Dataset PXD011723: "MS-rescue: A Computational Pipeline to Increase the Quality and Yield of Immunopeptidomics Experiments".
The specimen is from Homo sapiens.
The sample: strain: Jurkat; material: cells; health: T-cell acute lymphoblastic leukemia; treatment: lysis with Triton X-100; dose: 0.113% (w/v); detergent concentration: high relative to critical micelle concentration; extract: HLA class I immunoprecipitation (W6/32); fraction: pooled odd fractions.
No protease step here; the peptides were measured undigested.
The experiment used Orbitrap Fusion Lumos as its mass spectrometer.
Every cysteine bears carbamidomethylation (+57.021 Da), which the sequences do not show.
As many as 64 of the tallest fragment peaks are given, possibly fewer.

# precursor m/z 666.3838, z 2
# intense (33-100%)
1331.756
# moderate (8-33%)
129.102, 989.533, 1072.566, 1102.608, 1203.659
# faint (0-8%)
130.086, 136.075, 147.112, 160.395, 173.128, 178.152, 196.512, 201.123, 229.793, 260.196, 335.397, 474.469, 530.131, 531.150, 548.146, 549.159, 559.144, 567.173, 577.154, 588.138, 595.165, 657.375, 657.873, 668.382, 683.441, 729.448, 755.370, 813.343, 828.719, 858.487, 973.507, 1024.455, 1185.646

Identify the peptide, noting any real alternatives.
KTIMEEQLVLK
Certainty: 0.99

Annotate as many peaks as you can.
y1	147.112
y2	260.196
y6	729.448
y7	858.487
y8	989.533
y9	1102.608
y10	1203.659
b8	973.507
b9	1072.566
b10	1185.646
y1-H2O	129.102
y1-NH3	130.086
precursor-H2O(2+)	657.375
precursor-NH3(2+)	657.873
precursor	1331.756

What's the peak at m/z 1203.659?
The ion y10 gives the peak at m/z 1203.659; it corresponds to the last 10 residues (TIMEEQLVLK), charge 1+.